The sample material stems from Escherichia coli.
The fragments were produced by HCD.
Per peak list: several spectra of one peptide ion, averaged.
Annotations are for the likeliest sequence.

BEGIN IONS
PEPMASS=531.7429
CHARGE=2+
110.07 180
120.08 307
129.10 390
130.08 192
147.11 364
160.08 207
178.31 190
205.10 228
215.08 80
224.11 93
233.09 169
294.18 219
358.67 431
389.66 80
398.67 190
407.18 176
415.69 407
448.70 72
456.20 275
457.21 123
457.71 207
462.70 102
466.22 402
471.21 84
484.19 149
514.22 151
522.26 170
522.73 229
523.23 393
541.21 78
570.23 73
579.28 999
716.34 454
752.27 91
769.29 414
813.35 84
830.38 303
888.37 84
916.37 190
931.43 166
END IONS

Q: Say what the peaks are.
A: {"110.07": "immonium H", "120.08": "immonium F", "129.10": "y1-H2O+", "130.08": "y1-NH3+", "147.11": "y1+", "205.10": "a2+", "215.08": "b2-H2O+", "233.09": "b2+", "294.18": "y2+", "358.67": "y7++", "407.18": "y8-NH3++", "415.69": "y8++", "456.20": "a4+", "457.21": "a4+ M+1", "457.71": "y9-NH3++", "466.22": "y9++", "484.19": "b4+", "522.26": "y5+", "522.73": "p-H2O++", "523.23": "p-NH3++", "541.21": "b5+", "579.28": "y6+", "716.34": "y7+", "752.27": "b8-NH3+", "769.29": "b8+", "813.35": "y8-NH3+", "830.38": "y8+", "888.37": "a9+", "916.37": "b9+", "931.43": "y9+"}

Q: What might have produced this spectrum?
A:
#1 MTNHGGGNFK: 99%

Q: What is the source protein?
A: Histidine--tRNA ligase (hisS, P60906), residues 361 to 370.